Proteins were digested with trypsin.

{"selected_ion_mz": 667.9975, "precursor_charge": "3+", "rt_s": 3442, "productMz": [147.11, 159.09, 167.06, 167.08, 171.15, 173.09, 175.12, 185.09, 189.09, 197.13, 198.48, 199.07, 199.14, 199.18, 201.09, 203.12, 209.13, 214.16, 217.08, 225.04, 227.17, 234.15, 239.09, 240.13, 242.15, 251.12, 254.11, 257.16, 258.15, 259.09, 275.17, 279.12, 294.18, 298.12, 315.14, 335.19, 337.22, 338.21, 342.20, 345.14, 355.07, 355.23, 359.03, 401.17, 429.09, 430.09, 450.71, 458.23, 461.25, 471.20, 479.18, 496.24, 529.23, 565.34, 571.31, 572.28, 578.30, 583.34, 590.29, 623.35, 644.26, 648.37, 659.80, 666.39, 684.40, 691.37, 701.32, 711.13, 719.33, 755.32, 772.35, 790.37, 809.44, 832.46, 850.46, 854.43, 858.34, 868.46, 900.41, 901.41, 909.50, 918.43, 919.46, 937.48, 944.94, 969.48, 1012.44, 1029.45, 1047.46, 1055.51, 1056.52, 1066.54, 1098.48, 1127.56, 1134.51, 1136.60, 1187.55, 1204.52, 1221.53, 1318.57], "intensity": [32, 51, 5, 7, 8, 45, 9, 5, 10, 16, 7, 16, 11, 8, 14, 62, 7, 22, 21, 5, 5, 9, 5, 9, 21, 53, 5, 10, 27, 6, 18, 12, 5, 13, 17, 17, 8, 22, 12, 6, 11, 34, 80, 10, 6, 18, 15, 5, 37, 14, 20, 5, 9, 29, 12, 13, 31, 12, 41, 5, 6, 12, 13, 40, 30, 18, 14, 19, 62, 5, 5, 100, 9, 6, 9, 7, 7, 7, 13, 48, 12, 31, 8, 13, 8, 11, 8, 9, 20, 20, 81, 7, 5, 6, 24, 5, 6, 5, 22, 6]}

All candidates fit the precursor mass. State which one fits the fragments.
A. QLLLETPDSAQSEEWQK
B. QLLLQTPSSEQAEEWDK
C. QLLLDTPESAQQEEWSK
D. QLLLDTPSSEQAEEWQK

D = QLLLDTPSSEQAEEWQK.

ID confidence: secure
Fragment ions:
147.11  y1
159.09  imm(W)
167.08  int(PS-H2O)
173.09  int(AE-CO)
185.09  int(PS)
189.09  int(DT-CO)
199.07  int(DT-H2O)
199.18  int(LL-CO)
201.09  int(AE)
214.16  a2
217.08  int(DT)
227.17  int(LL)
242.15  b2
257.16  y2-H2O
258.15  y2-NH3
259.09  int(EE)
275.17  y2
315.14  int(WQ)
337.22  b3-H2O
338.21  b3-NH3
342.20  int(LLD)
345.14  int(SEQ)
355.23  b3
401.17  int(DTPS)
450.71  y7-H2O++
461.25  y3
529.23  int(PSSEQ)
565.34  b5-H2O
572.28  y4-H2O
583.34  b5
590.29  y4
659.80  y11++
666.39  b6-H2O
684.40  b6
701.32  y5-H2O
719.33  y5
790.37  y6
850.46  b8-H2O
868.46  b8
900.41  y7-H2O
901.41  y7-NH3
918.43  y7
1029.45  y8-H2O
1047.46  y8
1066.54  b10-H2O
1134.51  y9
1204.52  y10-NH3
1221.53  y10
1318.57  y11